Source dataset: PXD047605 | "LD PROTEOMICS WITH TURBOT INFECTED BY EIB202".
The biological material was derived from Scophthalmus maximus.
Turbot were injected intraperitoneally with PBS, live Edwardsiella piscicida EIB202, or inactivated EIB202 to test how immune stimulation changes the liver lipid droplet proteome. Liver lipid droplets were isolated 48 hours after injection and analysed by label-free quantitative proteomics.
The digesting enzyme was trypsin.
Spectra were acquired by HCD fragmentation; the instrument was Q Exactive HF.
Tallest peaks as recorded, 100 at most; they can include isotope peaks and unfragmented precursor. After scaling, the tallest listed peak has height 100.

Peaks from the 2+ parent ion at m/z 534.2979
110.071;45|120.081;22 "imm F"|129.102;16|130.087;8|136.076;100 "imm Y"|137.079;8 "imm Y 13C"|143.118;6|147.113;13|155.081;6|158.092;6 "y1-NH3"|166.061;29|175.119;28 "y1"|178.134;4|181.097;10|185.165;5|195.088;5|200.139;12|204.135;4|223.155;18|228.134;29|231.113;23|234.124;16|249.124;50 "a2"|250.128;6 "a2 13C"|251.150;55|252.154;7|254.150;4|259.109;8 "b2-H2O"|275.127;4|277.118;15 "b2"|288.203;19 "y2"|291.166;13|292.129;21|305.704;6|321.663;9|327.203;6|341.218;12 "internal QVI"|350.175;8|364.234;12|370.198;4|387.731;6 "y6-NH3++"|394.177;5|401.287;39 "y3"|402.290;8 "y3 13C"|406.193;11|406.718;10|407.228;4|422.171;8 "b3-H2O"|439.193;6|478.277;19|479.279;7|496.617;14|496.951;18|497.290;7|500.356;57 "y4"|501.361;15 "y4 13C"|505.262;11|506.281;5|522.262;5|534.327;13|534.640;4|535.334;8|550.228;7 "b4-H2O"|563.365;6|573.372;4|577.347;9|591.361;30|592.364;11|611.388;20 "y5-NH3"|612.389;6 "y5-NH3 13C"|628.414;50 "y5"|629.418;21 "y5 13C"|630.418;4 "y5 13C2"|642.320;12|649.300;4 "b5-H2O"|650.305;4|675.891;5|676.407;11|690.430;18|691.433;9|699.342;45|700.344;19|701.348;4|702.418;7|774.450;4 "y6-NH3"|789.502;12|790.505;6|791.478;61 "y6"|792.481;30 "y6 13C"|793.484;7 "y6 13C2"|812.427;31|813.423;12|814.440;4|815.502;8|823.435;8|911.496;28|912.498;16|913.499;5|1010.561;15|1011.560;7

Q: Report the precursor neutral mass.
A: 1066.581 Da. Working: subtract the proton mass 1.00728 from the m/z, then multiply by 2.

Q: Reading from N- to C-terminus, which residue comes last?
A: R, arginine.

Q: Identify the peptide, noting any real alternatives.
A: EFYQVIIR
Confidence: 99%

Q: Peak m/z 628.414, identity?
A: That peak, m/z 628.414, is y5: the last 5 residues (QVIIR), charge 1+.

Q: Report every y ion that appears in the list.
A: y1, y2, y3, y4, y5 and y6.

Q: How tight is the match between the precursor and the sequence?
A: With a calculated m/z of 534.2978, the error comes to +0.1 ppm.